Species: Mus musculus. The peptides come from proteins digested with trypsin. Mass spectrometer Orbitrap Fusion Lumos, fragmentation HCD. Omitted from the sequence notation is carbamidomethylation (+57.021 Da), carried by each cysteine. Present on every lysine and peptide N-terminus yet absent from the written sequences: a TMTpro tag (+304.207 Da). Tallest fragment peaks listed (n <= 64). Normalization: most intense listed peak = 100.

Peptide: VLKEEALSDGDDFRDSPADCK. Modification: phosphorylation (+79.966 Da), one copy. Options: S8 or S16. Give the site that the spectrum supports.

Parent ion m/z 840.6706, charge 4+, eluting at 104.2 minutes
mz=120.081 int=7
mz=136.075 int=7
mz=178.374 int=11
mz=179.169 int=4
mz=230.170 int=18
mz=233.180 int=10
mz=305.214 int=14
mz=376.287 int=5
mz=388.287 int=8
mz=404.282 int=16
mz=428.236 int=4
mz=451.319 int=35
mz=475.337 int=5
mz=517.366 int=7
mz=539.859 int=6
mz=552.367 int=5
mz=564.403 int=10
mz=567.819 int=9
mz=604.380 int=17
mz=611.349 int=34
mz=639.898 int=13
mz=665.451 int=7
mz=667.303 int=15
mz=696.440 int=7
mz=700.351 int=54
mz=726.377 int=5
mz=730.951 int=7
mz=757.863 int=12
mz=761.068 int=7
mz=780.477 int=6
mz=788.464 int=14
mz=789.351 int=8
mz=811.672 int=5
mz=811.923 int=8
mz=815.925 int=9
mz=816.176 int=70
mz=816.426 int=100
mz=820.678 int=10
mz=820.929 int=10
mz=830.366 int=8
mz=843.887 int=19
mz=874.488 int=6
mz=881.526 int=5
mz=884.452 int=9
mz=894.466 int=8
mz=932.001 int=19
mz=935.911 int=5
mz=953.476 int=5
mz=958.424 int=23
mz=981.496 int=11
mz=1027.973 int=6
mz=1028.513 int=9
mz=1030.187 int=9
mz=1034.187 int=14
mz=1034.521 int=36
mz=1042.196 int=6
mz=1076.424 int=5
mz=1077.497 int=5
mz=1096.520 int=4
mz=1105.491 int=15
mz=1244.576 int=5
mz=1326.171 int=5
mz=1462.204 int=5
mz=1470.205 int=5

S8 carries the modification: VLKEEALS(+79.97)DGDDFRDSPADCK. When tested against y9^2+ at 700.351, y10^2+ at 757.863 and y12^2+ at 843.887, the placement at S8 holds and the placement at S16 does not.

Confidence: confident, 99%
Labelled peaks:
* 451.319 = y1 +K
* 611.349 = y2 +C
* 726.377 = y3 +D
* 894.466 = y5 +PA
* 981.496 = y6 +S
* 1096.520 = y7 +D
* 700.351 = y9^2+ +FR
* 757.863 = y10^2+ +D
* 843.887 = y12^2+ +GD
* 404.282 = b1 +V
* 517.366 = b2 +L
* 475.337 = b3^2+ +K
* 539.859 = b4^2+ +E
* 604.380 = b5^2+ +E
* 639.898 = b6^2+ +A
* 696.440 = b7^2+ +L
* 935.911 = y14-H3PO4^2+
* 1027.973 = y16-H3PO4^2+
* 730.951 = b8-H3PO4^2+
* 788.464 = b9-H3PO4^2+
* 874.488 = b11-H3PO4^2+
* 932.001 = b12-H3PO4^2+
* 1326.171 = b19-H3PO4^2+
* 376.287 = a1
* 816.176 = precursor-H3PO4^4+
* 120.081 = imm. F
* 305.214 = intact tag
* 816.426 = precursor-H3PO4^4+ isotope